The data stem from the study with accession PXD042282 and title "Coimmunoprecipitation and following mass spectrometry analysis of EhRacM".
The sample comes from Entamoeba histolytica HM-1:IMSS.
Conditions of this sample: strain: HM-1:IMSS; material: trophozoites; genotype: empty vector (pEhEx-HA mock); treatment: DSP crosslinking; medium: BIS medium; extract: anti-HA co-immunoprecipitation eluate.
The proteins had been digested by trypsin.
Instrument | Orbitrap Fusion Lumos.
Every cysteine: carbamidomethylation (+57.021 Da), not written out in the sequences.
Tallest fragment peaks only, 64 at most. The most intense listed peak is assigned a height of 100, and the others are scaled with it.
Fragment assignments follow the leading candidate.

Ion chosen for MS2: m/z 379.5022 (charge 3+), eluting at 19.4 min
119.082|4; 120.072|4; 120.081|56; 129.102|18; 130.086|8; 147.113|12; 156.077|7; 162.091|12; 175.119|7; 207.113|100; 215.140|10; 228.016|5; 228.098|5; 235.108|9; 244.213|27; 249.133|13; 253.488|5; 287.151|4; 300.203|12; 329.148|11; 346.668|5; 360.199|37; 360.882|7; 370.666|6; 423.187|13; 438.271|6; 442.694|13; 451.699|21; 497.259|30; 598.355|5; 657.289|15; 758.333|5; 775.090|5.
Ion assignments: [(175.119, "y1 +R"), (360.199, "y4 +GAG"), (497.259, "y5 +H"), (249.133, "y5++"), (657.289, "y6 +C"), (329.148, "y6++"), (758.333, "y7 +T"), (423.187, "y8++ +S"), (451.699, "y9++ +G"), (235.108, "b2 +SF"), (370.666, "y7-H2O++"), (442.694, "y9-H2O++"), (207.113, "a2"), (120.081, "immonium F")]
Best hit: SFGSTCHGAGR
Conf.: 99%
Modifications: only the fixed ones
Mass error: +1.7 ppm
Share of listed intensity explained: 67%
Backbone bonds with an ion: 7 of 10
Precursor neutral mass: 1135.485 Da
Order not shown by the fragments: S1-F2, G8-G10